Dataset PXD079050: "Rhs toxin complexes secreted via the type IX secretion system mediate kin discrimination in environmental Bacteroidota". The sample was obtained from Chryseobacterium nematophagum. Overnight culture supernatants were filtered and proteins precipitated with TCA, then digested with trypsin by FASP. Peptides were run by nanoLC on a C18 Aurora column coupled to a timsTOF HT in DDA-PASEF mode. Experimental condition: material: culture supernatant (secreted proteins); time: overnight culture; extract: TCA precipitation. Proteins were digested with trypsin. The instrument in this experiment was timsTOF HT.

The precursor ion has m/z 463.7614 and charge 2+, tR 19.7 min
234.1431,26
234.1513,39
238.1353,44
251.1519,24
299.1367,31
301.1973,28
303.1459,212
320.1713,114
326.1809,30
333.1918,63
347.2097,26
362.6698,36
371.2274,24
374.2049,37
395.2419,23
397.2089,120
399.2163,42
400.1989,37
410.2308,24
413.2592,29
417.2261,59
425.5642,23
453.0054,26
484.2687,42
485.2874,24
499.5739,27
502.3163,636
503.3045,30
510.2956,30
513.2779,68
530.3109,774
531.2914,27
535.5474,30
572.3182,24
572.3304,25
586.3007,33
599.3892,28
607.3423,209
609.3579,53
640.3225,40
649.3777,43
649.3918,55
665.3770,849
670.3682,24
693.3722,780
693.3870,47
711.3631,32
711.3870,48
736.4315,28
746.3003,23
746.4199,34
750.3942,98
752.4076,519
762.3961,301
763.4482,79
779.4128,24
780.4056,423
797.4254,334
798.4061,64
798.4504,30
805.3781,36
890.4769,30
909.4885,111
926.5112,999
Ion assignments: y2 (234.1431); y3 (397.2089); y4 (510.2956); y5 (607.3423); y6 (763.4482); b2 (320.1713); b3 (417.2261); b4 (530.3109); b5 (693.3722); b6 (780.4056); y6-NH3 (746.4199); b2-NH3 (303.1459); b3-H2O (399.2163); b3-NH3 (400.1989); b4-NH3 (513.2779); b6-H2O (762.3961); a4 (502.3163); a5 (665.3770); a6 (752.4076); precursor (926.5112)
Peptide call: YRPIYSK, 99%
PTMs: none
Formula: C44H67N11O11
Explained intensity: 77%
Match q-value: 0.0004
Residues the ladder does not order: none